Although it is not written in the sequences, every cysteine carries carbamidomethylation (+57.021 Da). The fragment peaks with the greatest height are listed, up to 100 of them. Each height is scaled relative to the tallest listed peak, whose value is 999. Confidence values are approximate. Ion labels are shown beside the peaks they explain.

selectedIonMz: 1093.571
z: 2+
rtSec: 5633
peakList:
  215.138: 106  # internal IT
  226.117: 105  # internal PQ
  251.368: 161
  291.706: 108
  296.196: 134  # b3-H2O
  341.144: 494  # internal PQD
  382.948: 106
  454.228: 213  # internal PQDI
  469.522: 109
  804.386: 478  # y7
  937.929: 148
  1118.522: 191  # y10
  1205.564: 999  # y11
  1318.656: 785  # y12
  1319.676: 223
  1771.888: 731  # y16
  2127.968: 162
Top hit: LSITPQDIISSNIGENELSR (prob. 90%)
Modifications: none
Molecular formula: C92H156N26O35
Calculated monoisotopic mass: 2185.1226 Da
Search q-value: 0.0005
Protein match: Serine/threonine-protein kinase YPK3 (YPK3, P38070)
Organism: Saccharomyces cerevisiae
Stretches of unproven order: L1-T4, P5-I8, S11-I13, G14-R20

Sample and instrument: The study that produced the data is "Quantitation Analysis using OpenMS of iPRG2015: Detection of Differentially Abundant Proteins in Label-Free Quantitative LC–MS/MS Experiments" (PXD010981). Derived from Saccharomyces cerevisiae. Sample details: strain: S288c (ATCC 204508); material: tryptic digest of whole cells with spiked-in protein digests; spike-in mixture: sample 1. For digestion, trypsin was used. Setup: Q Exactive, HCD.